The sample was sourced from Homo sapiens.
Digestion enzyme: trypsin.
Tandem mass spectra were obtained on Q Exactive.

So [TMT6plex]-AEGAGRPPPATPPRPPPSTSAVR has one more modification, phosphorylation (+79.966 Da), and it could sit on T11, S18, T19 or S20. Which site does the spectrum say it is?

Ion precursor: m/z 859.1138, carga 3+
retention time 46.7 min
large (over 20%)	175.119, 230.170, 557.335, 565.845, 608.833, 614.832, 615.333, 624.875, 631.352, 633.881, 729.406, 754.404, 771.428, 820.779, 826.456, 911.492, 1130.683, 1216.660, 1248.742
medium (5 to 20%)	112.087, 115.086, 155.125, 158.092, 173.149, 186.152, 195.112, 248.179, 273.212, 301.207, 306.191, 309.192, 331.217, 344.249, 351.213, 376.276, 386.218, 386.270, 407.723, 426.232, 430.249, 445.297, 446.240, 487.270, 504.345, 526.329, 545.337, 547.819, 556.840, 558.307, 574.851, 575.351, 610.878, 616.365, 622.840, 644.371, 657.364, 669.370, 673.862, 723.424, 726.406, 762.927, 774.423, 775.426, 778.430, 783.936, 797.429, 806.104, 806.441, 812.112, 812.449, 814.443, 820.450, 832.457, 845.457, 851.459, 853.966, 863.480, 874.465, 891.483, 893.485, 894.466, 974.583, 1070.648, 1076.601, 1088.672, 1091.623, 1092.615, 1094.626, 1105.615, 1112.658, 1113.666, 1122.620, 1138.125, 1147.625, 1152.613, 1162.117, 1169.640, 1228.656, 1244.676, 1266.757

Modification at T11 explains y12++ at 631.352, y8 at 814.443 and y9 at 911.492; modification at S18 does not. On the basis of y12++ at 631.352, y8 at 814.443 and y9 at 911.492, the site that fits is T11, not T19. The site that agrees with y12++ at 631.352, y8 at 814.443 and y9 at 911.492 is T11 and not S20. The residue carrying it is T11: [TMT6plex]-AEGAGRPPPAT[Phospho]PPRPPPSTSAVR.

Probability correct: 0.99
Fragment annotation: 112.087 is R-NH3 immonium, 158.092 is y1-NH3, 175.119 is y1, 230.170 is cleaved tag, 273.212 is a1, 301.207 is b1, 351.213 is internal RPP, 386.218 is b6++, 407.723 is y8++, 426.232 is b7-NH3++, 430.249 is b2, 487.270 is b3, 558.307 is b4, 608.833 is b11-H3PO4++, 615.333 is b5, 622.840 is y12-NH3++, 631.352 is y12++, 657.364 is b12-H3PO4++, 754.404 is b6-NH3, 771.428 is b6, 783.936 is b14-H3PO4++, 814.443 is y8, 826.456 is precursor-H3PO4+++, 832.457 is b15-H3PO4++, 851.459 is b7-NH3, 853.966 is y17-H3PO4++, 893.485 is y9-H2O, 894.466 is y9-NH3, 911.492 is y9, 1147.625 is y11-NH3, 1216.660 is b11-H3PO4, 1244.676 is y12-NH3